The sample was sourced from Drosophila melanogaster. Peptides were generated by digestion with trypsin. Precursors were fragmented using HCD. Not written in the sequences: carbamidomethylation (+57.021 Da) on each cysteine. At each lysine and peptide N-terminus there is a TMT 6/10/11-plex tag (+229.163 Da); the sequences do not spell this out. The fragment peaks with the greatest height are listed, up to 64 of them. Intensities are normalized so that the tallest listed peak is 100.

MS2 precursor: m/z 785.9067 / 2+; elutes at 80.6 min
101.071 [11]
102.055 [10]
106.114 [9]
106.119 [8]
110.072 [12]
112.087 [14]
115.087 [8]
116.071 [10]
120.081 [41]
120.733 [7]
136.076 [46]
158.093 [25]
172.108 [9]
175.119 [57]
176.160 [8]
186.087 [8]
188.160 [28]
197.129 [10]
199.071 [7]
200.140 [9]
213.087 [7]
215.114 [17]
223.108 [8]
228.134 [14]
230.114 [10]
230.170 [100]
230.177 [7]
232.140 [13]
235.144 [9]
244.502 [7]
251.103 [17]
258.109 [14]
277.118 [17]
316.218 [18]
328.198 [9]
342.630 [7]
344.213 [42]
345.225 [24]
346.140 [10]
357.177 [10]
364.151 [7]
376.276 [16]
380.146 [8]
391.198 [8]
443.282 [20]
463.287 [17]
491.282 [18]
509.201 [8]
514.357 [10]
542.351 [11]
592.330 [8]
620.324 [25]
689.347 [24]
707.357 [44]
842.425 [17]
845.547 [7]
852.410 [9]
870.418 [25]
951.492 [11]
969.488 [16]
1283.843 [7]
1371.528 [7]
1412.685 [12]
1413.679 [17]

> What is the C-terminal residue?
R = arginine.

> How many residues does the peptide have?
11 residues.

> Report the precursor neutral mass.
1569.799 Da, found by subtracting 1.00728 from the m/z and multiplying the difference by 2.

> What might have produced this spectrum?
NFESYVQEIGR, probability 0.99

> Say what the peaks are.
175.119 [y(1)], 232.140 [y(2)], 345.225 [y(3)], 951.492 [y(8)], 344.213 [b(1)], 491.282 [b(2)], 620.324 [b(3)], 707.357 [b(4)], 870.418 [b(5)], 969.488 [b(6)], 158.093 [y(1)-NH3], 215.114 [y(2)-NH3], 328.198 [y(3)-NH3], 689.347 [b(4)-H2O], 852.410 [b(5)-H2O], 316.218 [a(1)], 463.287 [a(2)], 592.330 [a(3)], 842.425 [a(5)], 200.140 [internal-VQ-CO], 223.108 [internal-SY-CO], 228.134 [internal-VQ], 230.114 [internal-QE-CO], 251.103 [internal-SY], 258.109 [internal-QE], 277.118 [internal-FE], 346.140 [internal-FES-H2O], 357.177 [internal-VQE], 364.151 [internal-FES], 380.146 [internal-ESY], 391.198 [internal-YVQ], 101.071 [imm. Q], 102.055 [imm. E], 112.087 [imm. R-NH3], 120.081 [imm. F], 136.076 [imm. Y], 230.170 [tag ion]

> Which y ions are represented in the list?
y1, y2, y3 and y8.

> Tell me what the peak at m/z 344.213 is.
m/z 344.213: b(1), the first residue (N), charge 1+.